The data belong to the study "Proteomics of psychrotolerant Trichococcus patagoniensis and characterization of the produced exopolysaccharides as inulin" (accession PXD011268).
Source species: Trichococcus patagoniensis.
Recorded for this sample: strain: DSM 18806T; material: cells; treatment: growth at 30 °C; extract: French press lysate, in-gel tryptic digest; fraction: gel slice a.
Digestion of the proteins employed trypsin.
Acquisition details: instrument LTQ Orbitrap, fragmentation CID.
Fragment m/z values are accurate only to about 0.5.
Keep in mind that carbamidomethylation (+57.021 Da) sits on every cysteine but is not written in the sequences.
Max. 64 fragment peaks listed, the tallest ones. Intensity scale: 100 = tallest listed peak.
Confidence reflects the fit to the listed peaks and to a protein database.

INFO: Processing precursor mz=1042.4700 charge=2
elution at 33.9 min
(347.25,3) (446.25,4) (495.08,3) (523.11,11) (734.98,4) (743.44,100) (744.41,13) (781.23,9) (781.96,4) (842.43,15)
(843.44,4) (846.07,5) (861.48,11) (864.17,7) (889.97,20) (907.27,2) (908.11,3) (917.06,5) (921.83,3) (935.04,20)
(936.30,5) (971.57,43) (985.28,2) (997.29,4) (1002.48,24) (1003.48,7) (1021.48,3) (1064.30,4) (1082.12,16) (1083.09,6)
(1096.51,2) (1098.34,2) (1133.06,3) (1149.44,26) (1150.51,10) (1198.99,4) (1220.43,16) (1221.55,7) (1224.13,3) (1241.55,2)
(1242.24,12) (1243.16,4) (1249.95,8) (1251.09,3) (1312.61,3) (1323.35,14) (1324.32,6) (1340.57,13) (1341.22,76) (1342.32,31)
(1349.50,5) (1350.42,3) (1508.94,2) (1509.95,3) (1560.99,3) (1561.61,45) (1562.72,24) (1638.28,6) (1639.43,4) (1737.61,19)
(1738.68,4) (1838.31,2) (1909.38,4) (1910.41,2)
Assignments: 347.25 y3, 446.25 y4, 743.44 y7, 842.43 y8, 1002.48 y9, 1149.44 y10, 1220.43 y11, 1349.50 y12, 1561.61 y14, 781.23 y14++, 861.48 y15++, 889.97 y16++, 971.57 y17++, 523.11 b5, 734.98 b7, 864.17 b8, 935.04 b9, 1082.12 b10, 1242.24 b11, 1341.22 b12, 1737.61 b16, 985.28 y9-NH3, 846.07 b8-H2O, 1064.30 b10-H2O, 1323.35 b12-H2O, 495.08 a5, 907.27 a9, 744.41 y7 iso1, 843.44 y8 iso1, 1003.48 y9 iso1, 1083.09 b10 iso1, 1150.51 y10 iso1, 1221.55 y11 iso1, 1243.16 b11 iso1, 1324.32 b12-H2O iso1, 1342.32 b12 iso1, 1350.42 y12 iso1, 1562.72 y14 iso1, 1738.68 b16 iso1
Match: AAYGCPDEAFCVPAEVTAR
ID confidence: confident
PTMs: only the fixed ones; Precursor error: +5.5 ppm; Explained intensity: 87%; Bond coverage: 12 of 18; Taxon: Trichococcus patagoniensis; Observed mass: 2082.925 Da; Residues whose order the peaks leave open: P6-D7, P13-E15, T17-R19